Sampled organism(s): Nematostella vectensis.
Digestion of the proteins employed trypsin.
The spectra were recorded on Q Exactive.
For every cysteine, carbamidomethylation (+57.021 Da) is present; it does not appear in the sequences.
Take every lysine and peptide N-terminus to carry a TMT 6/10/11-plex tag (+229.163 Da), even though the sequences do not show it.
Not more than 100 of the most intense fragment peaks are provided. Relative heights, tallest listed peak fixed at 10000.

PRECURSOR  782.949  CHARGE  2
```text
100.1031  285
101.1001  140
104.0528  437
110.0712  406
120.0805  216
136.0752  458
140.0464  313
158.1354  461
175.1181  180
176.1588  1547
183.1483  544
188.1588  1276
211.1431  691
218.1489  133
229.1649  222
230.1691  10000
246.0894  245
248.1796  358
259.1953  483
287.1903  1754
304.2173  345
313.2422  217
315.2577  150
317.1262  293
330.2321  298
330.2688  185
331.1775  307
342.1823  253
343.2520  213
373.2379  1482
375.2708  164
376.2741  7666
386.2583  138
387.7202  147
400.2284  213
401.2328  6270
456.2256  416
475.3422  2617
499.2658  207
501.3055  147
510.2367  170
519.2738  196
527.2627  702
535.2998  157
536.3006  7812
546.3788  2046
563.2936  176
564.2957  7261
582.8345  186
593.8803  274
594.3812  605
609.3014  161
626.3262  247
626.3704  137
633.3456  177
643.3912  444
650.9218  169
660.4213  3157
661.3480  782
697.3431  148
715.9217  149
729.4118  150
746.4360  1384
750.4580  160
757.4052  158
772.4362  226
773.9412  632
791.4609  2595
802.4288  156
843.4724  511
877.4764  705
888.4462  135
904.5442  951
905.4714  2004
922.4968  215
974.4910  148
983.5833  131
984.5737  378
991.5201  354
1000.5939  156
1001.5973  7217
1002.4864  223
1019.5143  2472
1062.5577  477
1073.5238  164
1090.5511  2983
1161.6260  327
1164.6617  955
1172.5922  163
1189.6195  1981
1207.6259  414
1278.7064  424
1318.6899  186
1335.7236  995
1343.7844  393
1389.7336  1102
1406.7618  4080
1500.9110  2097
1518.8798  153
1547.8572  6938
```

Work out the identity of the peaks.
* 104.0528 = imm M
* 136.0752 = imm Y
* 183.1483 = PL-CO internal
* 211.1431 = PL internal
* 230.1691 = tag ion
* 246.0894 = MN internal
* 259.1953 = a1
* 287.1903 = b1
* 317.1262 = MNA internal
* 342.1823 = PLM internal
* 373.2379 = a2
* 376.2741 = y1
* 387.7202 = y5-NH3++
* 401.2328 = b2
* 456.2256 = PLMN internal
* 475.3422 = y2
* 501.3055 = y7++
* 527.2627 = PLMNA internal
* 536.3006 = a3
* 546.3788 = y3
* 564.2957 = b3
* 582.8345 = y8++
* 626.3262 = PLMNAV internal
* 643.3912 = y4-NH3
* 660.4213 = y4
* 661.3480 = b4
* 757.4052 = b5-NH3
* 773.9412 = precursor-H2O++
* 791.4609 = y5
* 877.4764 = a6
* 888.4462 = b6-NH3
* 904.5442 = y6
* 905.4714 = b6
* 984.5737 = y7-NH3
* 991.5201 = a7
* 1001.5973 = y7
* 1002.4864 = b7-NH3
* 1019.5143 = b7
* 1062.5577 = a8
* 1073.5238 = b8-NH3
* 1090.5511 = b8
* 1161.6260 = a9
* 1164.6617 = y8
* 1172.5922 = b9-NH3
* 1189.6195 = b9
* 1278.7064 = y9

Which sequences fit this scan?
GNYPLMNAVK
Probability: 0.99

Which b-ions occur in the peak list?
b1, b2, b3, b4, b6, b7, b8 and b9.

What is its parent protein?
GH18 domain-containing protein (NEMVEDRAFT_v1g177213, A7RFM3), residues 377 to 386.

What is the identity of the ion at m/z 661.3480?
It is b4 at m/z 661.3480: the first 4 residues (GNYP), charge 1+.